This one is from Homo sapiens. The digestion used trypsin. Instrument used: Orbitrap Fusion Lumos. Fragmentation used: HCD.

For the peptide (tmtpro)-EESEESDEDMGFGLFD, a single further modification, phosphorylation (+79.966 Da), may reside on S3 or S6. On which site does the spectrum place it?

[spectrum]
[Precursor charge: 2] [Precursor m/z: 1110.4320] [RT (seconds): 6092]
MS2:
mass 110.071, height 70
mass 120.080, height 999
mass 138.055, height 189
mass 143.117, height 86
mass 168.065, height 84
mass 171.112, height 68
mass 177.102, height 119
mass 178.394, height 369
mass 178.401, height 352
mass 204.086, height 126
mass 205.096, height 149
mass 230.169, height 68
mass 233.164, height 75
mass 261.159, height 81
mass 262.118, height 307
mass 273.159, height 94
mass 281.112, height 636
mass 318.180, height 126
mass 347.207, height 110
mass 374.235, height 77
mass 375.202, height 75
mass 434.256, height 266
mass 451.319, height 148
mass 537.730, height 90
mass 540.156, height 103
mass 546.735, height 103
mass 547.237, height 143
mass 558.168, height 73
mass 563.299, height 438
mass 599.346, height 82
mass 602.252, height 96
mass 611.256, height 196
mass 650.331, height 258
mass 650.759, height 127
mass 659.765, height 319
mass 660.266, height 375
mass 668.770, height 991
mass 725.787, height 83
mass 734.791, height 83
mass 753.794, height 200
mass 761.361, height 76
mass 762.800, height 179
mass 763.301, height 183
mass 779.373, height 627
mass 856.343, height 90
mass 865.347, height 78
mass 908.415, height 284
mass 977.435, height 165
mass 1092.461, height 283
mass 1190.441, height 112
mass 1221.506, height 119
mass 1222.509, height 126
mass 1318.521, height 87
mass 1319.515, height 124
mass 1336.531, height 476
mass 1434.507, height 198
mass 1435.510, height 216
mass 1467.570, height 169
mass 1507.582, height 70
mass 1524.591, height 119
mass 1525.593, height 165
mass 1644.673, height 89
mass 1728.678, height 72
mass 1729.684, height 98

Fits S6, not S3: b3 at 650.331, b4 at 779.373 and b5 at 908.415. Site: S6. Peptide: (tmtpro)-EESEES(ph)DEDMGFGLFD.

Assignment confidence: 99%
Fragment annotation: y2 281.112, b1 434.256, b2 563.299, b3 650.331, b4 779.373, b5 908.415, b7 1190.441, b9 1434.507, b4-H2O 761.361, b6-H3PO4 977.435, b7-H3PO4 1092.461, b8-H3PO4 1221.506, b9-H3PO4 1336.531, b10-H3PO4 1467.570, b11-H3PO4 1524.591, b13-H3PO4 1728.678, int. GL-CO 143.117, int. GL 171.112, int. GF-CO 177.102, int. GF 205.096, int. LF-CO 233.164, int. LF 261.159, int. GFG 262.118, int. FGL 318.180, int. GFGL 375.202, F immonium 120.080, b8-H3PO4 iso1 1222.509, b9 iso1 1435.510, b11-H3PO4 iso1 1525.593, b13-H3PO4 iso1 1729.684